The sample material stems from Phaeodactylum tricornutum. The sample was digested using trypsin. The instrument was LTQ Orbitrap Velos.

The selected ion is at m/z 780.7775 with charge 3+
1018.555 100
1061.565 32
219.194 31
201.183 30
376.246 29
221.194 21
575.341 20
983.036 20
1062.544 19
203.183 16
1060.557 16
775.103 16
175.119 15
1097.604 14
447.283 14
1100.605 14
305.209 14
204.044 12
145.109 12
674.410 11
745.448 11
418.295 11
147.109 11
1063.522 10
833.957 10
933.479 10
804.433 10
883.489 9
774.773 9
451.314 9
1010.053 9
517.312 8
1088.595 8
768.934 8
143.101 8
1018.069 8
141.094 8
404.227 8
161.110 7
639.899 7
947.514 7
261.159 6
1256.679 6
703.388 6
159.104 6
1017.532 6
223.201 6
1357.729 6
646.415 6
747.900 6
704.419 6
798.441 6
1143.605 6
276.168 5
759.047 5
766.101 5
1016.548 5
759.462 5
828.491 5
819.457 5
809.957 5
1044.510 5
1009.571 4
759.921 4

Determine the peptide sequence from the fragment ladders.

Since the precursor at m/z 780.7775 has charge 3+, its neutral mass is 2339.311 Da.

In the y series, reading runs from the C-terminus and begins at water plus a proton (19.018):
y1 175.119: +156.101 = R
y2 276.168: +101.049 = T
y3 404.227: +128.059 = Q
y4 517.312: +113.085 = L/I
y5 703.388: +186.076 = W
y6 804.433: +101.045 = T
y7 933.479: +129.046 = E
Whole peptide (MH+) minus the last y ion: 1406.84 = a gap of unknown composition

b-ion series, N-terminus onward, starting at 1.007 (a proton):
b1 376.246: +375.239 = A with the terminal +304.21
b2 447.283: +71.037 = A
b3 575.341: +128.058 = Q
b4 674.410: +99.069 = V
b5 745.448: +71.038 = A

Given the precursor mass, the b ion at 745.448 and the y ion at 933.479 break bonds that are 662.40 apart: a gap of unknown composition

Together the steps give [iTRAQ8plex]-AAQVA[662.40]ETWLQTR, with each open stretch written as its mass. Leu and Ile weigh the same, so both are written L.

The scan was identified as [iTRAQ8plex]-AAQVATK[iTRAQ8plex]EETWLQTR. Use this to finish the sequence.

662.40: TK[iTRAQ8plex]E, 662.391 by calculation
Peptide mass: 2339.306 Da (calculated).

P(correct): 99%
Ions assigned: 175.12: y1 +R, 276.17: y2 +T, 404.23: y3 +Q, 517.31: y4 +L, 703.39: y5 +W, 804.43: y6 +T, 933.48: y7 +E, 747.90: y9^2 +K[iTRAQ8plex]E, 798.44: y10^2 +T, 833.96: y11^2 +A, 883.49: y12^2 +V, 947.51: y13^2 +Q, 983.04: y14^2 +A, 376.25: b1 +[iTRAQ8plex]-A, 447.28: b2 +A, 575.34: b3 +Q, 674.41: b4 +V, 745.45: b5 +A, 639.90: b7^2 +TK[iTRAQ8plex], 704.42: b8^2 +E, 768.93: b9^2 +E, 819.46: b10^2 +T, 1044.51: y8-H2O, 828.49: b6-H2O, 646.42: a4, 774.77: p-H2O^3, 775.10: p-NH3^3, 305.21: whole tag